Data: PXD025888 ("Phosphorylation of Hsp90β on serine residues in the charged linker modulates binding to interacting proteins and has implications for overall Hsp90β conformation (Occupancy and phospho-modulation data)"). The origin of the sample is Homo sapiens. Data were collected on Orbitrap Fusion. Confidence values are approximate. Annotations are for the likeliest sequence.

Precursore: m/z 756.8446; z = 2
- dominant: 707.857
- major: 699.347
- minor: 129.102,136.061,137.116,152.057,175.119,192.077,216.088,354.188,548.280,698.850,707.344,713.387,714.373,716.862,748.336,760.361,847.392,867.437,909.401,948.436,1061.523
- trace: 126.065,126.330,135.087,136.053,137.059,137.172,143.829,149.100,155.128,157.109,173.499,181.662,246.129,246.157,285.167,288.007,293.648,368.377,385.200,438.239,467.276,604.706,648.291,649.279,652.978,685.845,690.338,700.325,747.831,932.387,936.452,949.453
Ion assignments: y1 +R (175.119) | y2 +A (246.157) | y5 +SQS (548.280) | y7 +PD (760.361) | y8 +S (847.392) | y9 +T (948.436) | y10 +L (1061.523) | b2 +RQ (285.167) | y1-H2O (157.109) | b3-H3PO4 (354.188) | b4-H3PO4 (467.276) | b5-H2O (648.291) | b8-H3PO4 (867.437) | precursor-H3PO4++ (707.857) | precursor-NH3++ (748.336) | y9 iso1 (949.453)
Leading candidate: RQS[Phospho]LTSPDSQSAR
Confidence in the match: very strong, 99%
Molecular formula: C56H98N21O26P
Calculated mass: 1511.6729 Da
Precursor mass error: +1.1 ppm
Intensity explained: 52%
Backbone bonds with an ion: 8 of 12
From protein: Probable E3 ubiquitin-protein ligase HERC1 (HERC1, Q15751)
Species: Homo sapiens
Residues the ladder does not order: R1-Q2, P7-D8, S9-S11